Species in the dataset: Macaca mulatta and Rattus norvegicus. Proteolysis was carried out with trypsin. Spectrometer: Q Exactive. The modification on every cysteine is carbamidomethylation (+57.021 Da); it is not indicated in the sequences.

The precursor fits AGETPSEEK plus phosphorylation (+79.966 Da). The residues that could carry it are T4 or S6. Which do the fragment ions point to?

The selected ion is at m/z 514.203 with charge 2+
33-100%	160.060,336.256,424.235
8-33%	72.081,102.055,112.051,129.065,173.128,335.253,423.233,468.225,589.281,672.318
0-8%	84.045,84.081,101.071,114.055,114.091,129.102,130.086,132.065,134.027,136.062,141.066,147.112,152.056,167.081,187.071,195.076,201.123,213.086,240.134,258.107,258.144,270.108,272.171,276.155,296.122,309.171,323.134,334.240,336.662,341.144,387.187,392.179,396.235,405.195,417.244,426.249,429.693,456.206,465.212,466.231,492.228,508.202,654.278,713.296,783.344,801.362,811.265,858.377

AGET(+79.97)PSEEK, with T4 as the site. Compatible with y4 at 492.228 and y5 at 589.281: T4. Not compatible: S6.

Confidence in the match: 99%
Matched peaks: 84.045 [imm. E-18] | 84.081 [imm. K-17] | 101.071 [a2] | 102.055 [imm. E] | 129.065 [b2] | 129.102 [y1-18] | 130.086 [y1-17] | 147.112 [y1] | 258.107 [b3] | 258.144 [y2-18] | 276.155 [y2] | 336.662 [y6-98(2+)] | 341.144 [b4-98] | 387.187 [y3-18] | 405.195 [y3] | 429.693 [y8-98(2+)] | 465.212 [precursor-98(2+)] | 492.228 [y4] | 589.281 [y5] | 672.318 [y6-98] | 801.362 [y7-98] | 858.377 [y8-98]